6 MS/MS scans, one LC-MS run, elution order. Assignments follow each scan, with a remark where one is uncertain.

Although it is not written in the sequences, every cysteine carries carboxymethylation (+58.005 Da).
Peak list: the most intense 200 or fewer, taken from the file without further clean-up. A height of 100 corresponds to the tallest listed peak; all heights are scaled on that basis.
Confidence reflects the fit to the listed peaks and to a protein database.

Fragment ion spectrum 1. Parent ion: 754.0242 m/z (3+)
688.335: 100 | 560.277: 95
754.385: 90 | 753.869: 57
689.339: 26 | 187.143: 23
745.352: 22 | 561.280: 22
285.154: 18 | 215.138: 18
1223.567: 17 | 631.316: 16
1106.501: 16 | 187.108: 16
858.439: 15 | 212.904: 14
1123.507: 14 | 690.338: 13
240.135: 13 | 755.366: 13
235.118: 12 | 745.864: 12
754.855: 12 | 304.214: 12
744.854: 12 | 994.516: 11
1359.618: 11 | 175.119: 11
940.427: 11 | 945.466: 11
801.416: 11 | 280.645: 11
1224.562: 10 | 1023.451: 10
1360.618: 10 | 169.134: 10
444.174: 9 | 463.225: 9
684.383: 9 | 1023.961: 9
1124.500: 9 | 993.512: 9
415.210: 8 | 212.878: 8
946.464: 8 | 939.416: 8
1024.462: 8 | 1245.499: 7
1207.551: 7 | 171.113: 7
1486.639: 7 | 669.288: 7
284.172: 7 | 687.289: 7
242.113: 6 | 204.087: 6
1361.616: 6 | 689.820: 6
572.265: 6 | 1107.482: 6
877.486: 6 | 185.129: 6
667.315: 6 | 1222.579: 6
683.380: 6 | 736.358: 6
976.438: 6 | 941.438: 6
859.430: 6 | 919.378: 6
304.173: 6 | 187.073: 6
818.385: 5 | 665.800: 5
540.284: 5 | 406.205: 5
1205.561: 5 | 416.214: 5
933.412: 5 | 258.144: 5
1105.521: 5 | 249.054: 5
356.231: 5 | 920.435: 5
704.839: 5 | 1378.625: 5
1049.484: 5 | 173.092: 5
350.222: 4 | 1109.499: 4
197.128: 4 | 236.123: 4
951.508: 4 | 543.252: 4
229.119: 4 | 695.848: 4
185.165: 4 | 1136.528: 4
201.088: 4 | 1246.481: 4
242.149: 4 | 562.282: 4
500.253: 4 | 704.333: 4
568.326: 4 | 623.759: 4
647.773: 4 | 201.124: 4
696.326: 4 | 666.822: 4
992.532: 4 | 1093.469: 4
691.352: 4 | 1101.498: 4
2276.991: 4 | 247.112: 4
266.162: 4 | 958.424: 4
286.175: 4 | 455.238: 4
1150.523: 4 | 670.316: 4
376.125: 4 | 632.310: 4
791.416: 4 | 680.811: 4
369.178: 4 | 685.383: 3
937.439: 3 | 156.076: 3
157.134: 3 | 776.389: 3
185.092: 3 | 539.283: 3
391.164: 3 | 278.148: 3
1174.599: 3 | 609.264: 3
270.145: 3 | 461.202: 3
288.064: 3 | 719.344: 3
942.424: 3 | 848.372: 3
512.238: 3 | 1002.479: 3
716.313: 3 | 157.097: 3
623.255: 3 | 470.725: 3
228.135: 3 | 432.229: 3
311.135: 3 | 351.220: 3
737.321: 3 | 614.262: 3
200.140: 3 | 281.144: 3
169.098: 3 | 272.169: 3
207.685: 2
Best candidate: LTPGSSDKN[Deamidated]GPVCSGIGAPGSSGR
How sure: 0.85
Other candidates: none
Matched peaks:
- 169.10: int(AP)
- 171.11: int(GI)
- 175.12: y1
- 187.14: a2
- 197.13: b2-H2O
- 215.14: b2
- 228.14: int(GIG)
- 240.14: int(SGI-H2O)
- 242.11: int(PGS)
- 242.15: int(IGA)
- 249.05: int(CS)
- 258.14: int(SGI)
- 280.65: y6++
- 281.14: y6++ isotope
- 369.18: int(N[Deamidated]GPV)
- 406.21: y4
- 444.17: int(PGSSD)
- 463.23: y5
- 470.73: b10-H2O++
- 543.25: y6-NH3
- 560.28: y6
- 561.28: y6 isotope
- 562.28: y6 2nd isotope
- 572.27: int(PGSSDK)
- 631.32: y7
- 670.32: y8-H2O
- 688.34: y8
- 689.34: y8 isotope
- 690.34: y8 2nd isotope
- 801.42: y9
- 858.44: y10
- 940.43: b10-H2O
- 941.44: b10-H2O isotope
- 945.47: y11
- 946.46: y11 isotope
- 1023.45: y22++
- 1023.96: y22++ isotope
- 1024.46: y22++ 2nd isotope
- 1106.50: y12
- 1205.56: y13
- 1359.62: y15
- 1360.62: y15 isotope
- 1361.62: y15 2nd isotope

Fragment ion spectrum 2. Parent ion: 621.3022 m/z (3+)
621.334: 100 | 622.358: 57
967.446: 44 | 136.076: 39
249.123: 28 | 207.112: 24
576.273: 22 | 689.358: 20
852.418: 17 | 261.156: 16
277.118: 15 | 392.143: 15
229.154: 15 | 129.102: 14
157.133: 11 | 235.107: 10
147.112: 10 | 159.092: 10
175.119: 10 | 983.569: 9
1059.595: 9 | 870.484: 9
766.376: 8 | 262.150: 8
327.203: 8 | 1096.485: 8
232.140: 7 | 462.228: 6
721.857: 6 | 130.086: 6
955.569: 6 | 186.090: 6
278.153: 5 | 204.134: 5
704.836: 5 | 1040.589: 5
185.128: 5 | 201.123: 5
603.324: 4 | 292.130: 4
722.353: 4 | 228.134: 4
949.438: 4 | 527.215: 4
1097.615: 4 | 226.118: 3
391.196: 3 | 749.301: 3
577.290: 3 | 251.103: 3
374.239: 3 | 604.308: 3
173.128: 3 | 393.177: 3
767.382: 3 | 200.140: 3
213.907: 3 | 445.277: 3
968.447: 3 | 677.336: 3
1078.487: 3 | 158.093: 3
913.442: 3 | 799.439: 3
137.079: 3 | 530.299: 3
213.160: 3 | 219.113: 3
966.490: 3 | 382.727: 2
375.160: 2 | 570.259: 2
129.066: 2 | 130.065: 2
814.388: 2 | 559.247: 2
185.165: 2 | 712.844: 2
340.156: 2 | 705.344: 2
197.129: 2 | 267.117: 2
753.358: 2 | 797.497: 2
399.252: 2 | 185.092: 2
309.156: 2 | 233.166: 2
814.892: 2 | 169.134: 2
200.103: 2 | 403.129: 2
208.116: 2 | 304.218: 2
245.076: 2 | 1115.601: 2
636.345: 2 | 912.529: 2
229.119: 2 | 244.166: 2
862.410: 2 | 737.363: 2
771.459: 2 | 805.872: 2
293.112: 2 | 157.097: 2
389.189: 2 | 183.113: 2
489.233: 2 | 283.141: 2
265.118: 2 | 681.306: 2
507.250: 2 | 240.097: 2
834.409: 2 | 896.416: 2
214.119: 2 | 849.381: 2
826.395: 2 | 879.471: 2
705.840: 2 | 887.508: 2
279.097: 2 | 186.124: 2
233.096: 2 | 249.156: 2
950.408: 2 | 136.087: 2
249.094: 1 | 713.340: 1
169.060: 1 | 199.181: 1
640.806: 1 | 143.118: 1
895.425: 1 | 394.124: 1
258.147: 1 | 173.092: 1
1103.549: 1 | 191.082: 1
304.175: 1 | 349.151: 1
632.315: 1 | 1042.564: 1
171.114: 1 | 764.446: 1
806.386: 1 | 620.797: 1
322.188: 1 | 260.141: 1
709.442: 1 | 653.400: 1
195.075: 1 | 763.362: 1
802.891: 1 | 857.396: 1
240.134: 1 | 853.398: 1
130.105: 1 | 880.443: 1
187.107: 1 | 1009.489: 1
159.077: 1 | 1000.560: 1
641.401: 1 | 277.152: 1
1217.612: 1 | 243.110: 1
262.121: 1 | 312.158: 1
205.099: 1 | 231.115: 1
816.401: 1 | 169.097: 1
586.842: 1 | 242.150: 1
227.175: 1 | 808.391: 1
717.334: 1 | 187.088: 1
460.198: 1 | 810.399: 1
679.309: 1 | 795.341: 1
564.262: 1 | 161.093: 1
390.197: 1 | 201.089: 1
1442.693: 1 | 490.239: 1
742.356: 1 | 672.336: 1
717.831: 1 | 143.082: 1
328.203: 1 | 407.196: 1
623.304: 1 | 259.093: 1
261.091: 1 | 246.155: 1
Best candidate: AYGQPQNHSIPVYEMK
How sure: 0.99
Other candidates: none
Matched peaks:
- 129.10: y1-H2O
- 130.09: y1-NH3
- 130.11: y1-H2O isotope
- 136.08: Y immonium
- 137.08: Y immonium isotope
- 147.11: y1
- 207.11: a2
- 208.12: a2 isotope
- 235.11: b2
- 260.14: y2-H2O
- 277.12: y4-NH3++
- 278.15: y2
- 283.14: int(GQP)
- 292.13: b3
- 349.15: int(YGQ)
- 389.19: y3-H2O
- 407.20: y3
- 489.23: int(PVYE)
- 490.24: int(PVYE) isotope
- 570.26: y4
- 677.34: int(PQNHSI)
- 712.84: y12-H2O++
- 713.34: y12-H2O++ isotope
- 721.86: y12++
- 722.35: y12++ isotope
- 766.38: y6
- 767.38: y6 isotope
- 805.87: y14-NH3++
- 814.39: y14++
- 814.89: y14++ isotope
- 849.38: b15-H2O++
- 879.47: y7
- 966.49: y8
- 1078.49: b10-H2O
- 1103.55: y9
- 1217.61: y10
- 1442.69: y12

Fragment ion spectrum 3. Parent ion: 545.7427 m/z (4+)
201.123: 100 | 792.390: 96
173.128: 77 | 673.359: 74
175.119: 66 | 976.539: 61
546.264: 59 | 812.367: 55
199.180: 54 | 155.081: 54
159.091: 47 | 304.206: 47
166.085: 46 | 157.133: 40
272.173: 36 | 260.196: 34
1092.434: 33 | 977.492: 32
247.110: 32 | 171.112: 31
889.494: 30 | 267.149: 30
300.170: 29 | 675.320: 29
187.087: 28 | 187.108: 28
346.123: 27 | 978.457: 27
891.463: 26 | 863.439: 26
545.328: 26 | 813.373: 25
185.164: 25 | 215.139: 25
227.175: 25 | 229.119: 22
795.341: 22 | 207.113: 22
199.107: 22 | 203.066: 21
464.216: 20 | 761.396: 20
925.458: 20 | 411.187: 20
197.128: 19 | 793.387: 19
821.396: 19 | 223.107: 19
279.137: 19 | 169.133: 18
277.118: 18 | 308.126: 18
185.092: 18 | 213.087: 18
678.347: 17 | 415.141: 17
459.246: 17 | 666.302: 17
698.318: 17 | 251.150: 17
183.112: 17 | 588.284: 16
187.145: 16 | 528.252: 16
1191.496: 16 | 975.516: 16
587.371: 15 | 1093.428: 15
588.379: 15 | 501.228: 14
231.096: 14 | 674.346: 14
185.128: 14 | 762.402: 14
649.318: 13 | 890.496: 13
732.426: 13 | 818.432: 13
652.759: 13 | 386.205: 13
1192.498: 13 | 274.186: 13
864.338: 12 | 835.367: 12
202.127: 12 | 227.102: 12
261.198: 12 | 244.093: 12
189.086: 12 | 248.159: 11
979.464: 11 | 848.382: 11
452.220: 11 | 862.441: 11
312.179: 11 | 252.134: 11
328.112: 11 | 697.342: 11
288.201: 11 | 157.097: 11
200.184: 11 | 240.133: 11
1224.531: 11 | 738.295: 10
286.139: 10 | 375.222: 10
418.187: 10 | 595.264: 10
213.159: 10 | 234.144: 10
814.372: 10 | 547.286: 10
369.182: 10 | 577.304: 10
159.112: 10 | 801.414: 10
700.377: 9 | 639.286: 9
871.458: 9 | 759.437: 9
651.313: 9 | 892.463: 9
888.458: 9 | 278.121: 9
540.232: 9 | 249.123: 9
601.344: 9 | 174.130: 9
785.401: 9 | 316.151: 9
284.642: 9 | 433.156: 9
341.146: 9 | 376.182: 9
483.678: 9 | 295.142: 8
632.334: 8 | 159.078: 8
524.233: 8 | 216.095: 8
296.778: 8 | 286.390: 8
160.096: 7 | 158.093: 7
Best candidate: GPPPTN[Deamidated]GVMHVDECVEFHR
How sure: 0.75
Other candidates: none
Matched peaks:
- 155.08: b2
- 158.09: y1-NH3
- 175.12: y1
- 252.13: b3
- 286.14: y4-NH3++
- 312.18: y2
- 459.25: y3
- 588.28: y4
- 738.30: b14-H2O++
- 835.37: b9-NH3
- 848.38: y6
- 1092.43: y8
- 1093.43: y8 isotope
- 1191.50: y9
- 1192.50: y9 isotope

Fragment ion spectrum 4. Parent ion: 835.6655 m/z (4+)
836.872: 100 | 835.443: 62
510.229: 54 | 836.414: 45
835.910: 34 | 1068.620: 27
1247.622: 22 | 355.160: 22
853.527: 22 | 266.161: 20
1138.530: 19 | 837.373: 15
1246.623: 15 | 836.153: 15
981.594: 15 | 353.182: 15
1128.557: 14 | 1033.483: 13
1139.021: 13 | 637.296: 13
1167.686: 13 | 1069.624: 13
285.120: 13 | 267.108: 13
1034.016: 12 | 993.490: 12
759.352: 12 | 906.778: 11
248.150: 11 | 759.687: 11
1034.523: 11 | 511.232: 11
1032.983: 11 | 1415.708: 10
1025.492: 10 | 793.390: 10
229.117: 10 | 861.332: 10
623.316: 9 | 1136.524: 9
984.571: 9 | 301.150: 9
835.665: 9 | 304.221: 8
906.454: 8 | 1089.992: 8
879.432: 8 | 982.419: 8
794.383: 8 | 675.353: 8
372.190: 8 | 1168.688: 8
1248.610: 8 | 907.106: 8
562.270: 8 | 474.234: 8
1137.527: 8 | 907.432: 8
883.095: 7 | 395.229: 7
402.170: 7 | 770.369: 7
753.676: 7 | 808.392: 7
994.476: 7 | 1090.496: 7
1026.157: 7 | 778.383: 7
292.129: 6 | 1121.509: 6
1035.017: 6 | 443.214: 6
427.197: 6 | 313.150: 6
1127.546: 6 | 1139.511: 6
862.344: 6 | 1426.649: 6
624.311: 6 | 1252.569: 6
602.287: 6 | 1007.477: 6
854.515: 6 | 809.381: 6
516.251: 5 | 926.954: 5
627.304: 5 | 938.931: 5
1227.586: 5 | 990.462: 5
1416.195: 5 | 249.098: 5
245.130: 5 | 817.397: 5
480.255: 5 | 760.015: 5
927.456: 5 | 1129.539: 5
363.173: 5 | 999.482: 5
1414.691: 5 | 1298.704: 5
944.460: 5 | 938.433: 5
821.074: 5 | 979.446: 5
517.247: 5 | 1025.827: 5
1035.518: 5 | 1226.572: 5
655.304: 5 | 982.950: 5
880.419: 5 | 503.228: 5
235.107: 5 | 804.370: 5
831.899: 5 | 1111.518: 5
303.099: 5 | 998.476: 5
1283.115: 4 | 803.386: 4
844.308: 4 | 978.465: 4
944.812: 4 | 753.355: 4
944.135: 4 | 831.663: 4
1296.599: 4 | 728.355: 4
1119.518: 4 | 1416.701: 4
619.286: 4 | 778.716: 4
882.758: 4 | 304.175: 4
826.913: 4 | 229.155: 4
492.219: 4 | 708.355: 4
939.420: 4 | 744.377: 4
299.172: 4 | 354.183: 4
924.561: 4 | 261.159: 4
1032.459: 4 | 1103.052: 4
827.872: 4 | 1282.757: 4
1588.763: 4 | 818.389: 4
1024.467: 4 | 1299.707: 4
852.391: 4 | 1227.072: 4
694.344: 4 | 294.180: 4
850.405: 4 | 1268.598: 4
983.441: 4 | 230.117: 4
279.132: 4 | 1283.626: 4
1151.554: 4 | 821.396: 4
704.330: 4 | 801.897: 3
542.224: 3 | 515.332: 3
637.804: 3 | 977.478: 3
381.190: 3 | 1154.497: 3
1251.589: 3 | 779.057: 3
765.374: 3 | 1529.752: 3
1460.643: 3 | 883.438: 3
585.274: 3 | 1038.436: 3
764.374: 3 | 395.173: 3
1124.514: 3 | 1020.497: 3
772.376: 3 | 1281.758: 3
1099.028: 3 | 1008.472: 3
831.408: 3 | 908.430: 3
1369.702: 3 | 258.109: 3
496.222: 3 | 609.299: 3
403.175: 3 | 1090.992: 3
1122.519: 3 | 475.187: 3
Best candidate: HKDVAEEIANYRPTLDTLHEQANALPQEH
How sure: 0.90
Other candidates: none
Matched peaks:
- 248.15: b2-H2O
- 266.16: b2
- 267.11: y2-H2O
- 285.12: y2
- 299.17: int(IAN)
- 355.16: int(PQE)
- 363.17: b3-H2O
- 381.19: b3
- 395.17: y3-H2O
- 443.21: int(AEEI)
- 480.26: b4
- 492.22: y4-H2O
- 510.23: y4
- 511.23: y4 isotope
- 623.32: y5
- 627.30: b11-NH3++
- 637.30: y11++
- 694.34: y6
- 744.38: y13++
- 778.38: b20+++
- 778.72: b20+++ isotope
- 779.06: b20+++ 2nd isotope
- 808.39: y7
- 809.38: b7
- 821.07: b21+++
- 831.41: precursor-NH3++++
- 831.66: precursor-NH3++++ isotope
- 835.67: precursor++++
- 879.43: y8
- 882.76: b23+++
- 883.10: b23+++ isotope
- 906.45: b24+++
- 926.95: b16++
- 927.46: b16++ isotope
- 944.14: b25+++
- 977.48: b17++
- 990.46: y9-NH3
- 993.49: b9
- 1007.48: y9
- 1008.47: y9 isotope
- 1025.49: y27+++
- 1025.83: y27+++ isotope
- 1026.16: y27+++ 2nd isotope
- 1034.02: b18++
- 1034.52: b18++ isotope
- 1035.02: b18++ 2nd isotope
- 1035.52: b18++ 3rd isotope
- 1119.52: y10-NH3
- 1136.52: y10
- 1137.53: y10 isotope
- 1252.57: b11-H2O
- 1415.71: b25++

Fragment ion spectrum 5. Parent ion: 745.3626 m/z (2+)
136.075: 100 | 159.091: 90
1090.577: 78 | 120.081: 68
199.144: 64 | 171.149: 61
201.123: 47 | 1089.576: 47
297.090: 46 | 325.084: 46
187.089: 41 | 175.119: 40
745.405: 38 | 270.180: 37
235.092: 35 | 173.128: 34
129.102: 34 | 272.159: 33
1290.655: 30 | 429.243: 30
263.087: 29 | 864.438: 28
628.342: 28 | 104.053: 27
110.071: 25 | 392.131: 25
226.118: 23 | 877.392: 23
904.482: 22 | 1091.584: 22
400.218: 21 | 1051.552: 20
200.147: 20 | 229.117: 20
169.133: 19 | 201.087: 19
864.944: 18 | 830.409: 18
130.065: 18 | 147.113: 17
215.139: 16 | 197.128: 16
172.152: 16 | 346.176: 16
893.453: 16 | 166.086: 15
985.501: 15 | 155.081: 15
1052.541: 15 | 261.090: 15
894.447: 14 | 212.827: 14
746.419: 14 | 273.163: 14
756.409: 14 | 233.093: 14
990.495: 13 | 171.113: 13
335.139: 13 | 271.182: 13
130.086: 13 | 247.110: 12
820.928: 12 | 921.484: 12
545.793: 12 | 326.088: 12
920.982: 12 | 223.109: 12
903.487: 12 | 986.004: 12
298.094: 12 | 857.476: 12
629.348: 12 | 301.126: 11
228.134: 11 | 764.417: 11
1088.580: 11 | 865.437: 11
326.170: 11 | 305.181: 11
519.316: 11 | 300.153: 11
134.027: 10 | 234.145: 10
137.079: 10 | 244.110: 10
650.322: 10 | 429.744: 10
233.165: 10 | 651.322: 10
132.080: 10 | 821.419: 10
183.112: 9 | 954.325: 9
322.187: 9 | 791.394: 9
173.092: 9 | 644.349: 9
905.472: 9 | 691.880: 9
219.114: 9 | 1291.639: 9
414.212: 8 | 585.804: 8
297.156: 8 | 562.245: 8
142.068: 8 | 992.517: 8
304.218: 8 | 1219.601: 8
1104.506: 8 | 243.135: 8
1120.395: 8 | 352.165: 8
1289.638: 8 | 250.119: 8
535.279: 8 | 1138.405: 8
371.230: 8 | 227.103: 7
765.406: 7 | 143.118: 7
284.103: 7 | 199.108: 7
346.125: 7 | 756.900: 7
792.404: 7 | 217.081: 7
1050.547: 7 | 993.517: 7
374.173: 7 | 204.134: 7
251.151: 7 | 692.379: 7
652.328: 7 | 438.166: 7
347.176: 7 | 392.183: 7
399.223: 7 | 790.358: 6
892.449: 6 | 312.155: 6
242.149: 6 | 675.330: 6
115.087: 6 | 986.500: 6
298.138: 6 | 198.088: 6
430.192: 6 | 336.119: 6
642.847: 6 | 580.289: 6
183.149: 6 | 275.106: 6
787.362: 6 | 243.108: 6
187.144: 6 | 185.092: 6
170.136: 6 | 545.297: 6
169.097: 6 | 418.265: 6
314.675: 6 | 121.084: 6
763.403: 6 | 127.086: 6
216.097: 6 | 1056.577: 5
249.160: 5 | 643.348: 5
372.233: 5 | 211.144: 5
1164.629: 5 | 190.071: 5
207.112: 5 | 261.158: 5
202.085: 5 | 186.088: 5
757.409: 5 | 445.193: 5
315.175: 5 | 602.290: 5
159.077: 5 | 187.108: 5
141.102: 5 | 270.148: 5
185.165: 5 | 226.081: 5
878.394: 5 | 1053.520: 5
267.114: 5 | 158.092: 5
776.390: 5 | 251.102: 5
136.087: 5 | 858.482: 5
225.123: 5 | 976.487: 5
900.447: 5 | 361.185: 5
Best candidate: YCLFGNN[Deamidated]VTLASK selected as M+1
How sure: 0.30
Other candidates: YCLFGN[Deamidated]NVTLASK selected as M+1 [0.30]
Matched peaks, assuming the first:
- 120.08: F immonium
- 121.08: F immonium isotope
- 129.10: y1-H2O
- 130.09: y1-NH3
- 136.08: Y immonium
- 137.08: Y immonium isotope
- 147.11: y1
- 234.15: y2
- 297.09: a2
- 298.09: a2 isotope
- 305.18: y3
- 325.08: b2
- 326.09: b2 isotope
- 418.27: y4
- 438.17: b3
- 519.32: y5
- 830.41: y8-NH3
- 904.48: y9
- 1051.55: y10
- 1164.63: y11

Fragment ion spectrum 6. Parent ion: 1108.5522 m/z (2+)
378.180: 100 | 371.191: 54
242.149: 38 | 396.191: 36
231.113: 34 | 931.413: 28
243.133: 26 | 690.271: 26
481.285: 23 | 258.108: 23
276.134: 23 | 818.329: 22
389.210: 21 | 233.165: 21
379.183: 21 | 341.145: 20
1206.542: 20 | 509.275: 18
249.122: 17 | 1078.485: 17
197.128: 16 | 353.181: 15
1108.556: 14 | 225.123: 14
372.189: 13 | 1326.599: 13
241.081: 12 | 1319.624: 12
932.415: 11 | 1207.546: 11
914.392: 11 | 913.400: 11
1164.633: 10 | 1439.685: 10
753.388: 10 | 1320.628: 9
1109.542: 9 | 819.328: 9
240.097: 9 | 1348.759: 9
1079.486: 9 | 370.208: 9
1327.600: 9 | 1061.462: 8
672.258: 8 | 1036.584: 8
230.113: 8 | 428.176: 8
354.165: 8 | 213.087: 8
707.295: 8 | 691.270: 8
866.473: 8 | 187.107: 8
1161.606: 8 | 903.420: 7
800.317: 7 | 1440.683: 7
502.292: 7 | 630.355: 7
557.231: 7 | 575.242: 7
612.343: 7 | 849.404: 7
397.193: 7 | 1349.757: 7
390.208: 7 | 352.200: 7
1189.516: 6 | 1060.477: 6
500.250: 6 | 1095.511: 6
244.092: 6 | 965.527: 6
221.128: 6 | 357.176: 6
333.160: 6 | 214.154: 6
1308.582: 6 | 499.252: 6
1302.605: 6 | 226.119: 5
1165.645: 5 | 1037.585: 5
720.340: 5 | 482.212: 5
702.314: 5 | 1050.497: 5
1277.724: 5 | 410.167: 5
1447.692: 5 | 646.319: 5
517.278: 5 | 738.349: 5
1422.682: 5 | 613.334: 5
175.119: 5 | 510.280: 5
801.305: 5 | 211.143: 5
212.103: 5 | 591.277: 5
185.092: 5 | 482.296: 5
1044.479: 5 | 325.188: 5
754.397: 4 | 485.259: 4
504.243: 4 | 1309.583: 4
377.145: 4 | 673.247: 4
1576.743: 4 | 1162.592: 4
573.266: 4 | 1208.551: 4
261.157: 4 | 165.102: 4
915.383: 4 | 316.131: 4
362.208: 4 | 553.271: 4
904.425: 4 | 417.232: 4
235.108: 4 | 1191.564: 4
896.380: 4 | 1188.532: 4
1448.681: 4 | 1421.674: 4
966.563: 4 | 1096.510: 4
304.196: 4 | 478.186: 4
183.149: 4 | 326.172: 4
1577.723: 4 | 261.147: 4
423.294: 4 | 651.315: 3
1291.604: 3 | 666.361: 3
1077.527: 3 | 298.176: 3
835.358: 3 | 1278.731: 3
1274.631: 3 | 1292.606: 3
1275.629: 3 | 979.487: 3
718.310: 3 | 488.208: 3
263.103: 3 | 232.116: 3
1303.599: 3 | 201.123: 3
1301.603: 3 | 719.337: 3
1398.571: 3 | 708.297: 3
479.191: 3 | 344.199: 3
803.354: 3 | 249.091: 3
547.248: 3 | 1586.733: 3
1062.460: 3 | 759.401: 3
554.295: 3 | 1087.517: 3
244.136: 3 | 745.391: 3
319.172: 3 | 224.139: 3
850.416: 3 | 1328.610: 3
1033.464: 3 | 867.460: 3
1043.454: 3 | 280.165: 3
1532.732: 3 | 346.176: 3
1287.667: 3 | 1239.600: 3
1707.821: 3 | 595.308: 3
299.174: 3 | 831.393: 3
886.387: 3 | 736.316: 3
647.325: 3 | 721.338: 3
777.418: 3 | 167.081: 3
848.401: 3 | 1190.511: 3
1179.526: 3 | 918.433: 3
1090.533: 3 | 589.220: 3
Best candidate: FTFIPDQSFDQLFQLQEI
How sure: 0.99
Other candidates: none
Matched peaks:
- 221.13: a2
- 231.11: b2-H2O
- 232.12: b2-H2O isotope
- 243.13: y2-H2O
- 244.14: y2-H2O isotope
- 249.12: b2
- 261.15: y2
- 326.17: int(IPD)
- 341.15: int(PDQ)
- 344.20: int(TFI-H2O)
- 357.18: int(DQL)
- 362.21: int(TFI)
- 370.21: int(QLQ)
- 371.19: y3-H2O
- 378.18: b3-H2O
- 379.18: b3-H2O isotope
- 389.21: y3
- 396.19: b3
- 397.19: b3 isotope
- 428.18: int(PDQS)
- 485.26: y4-NH3
- 499.25: int(QLQE)
- 502.29: y4
- 504.24: int(FDQL)
- 509.28: b4
- 510.28: b4 isotope
- 517.28: int(QLFQ)
- 575.24: int(PDQSF)
- 612.34: y5-H2O
- 630.36: y5
- 690.27: int(PDQSFD)
- 691.27: int(PDQSFD) isotope
- 759.40: y6-H2O
- 777.42: y6
- 831.39: b7-H2O
- 849.40: b7
- 918.43: b8-H2O
- 1108.56: precursor++
- 1308.58: b11-H2O
- 1309.58: b11-H2O isotope
- 1326.60: b11
- 1327.60: b11 isotope
- 1328.61: b11 2nd isotope
- 1421.67: b12-H2O
- 1422.68: b12-NH3
- 1439.69: b12
- 1440.68: b12 isotope
- 1586.73: b13
- 1707.82: y14

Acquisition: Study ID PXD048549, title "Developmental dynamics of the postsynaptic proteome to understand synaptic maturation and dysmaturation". Species listed for the study: Callithrix jacchus and Mus musculus. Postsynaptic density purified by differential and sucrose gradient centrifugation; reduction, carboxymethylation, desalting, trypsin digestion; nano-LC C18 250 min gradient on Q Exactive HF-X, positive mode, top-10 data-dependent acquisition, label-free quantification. The sample: health: normal; time: adult; extract: postsynaptic density fraction. Digestion protease: trypsin. Fragmentation: HCD; instrument: Q Exactive HF-X.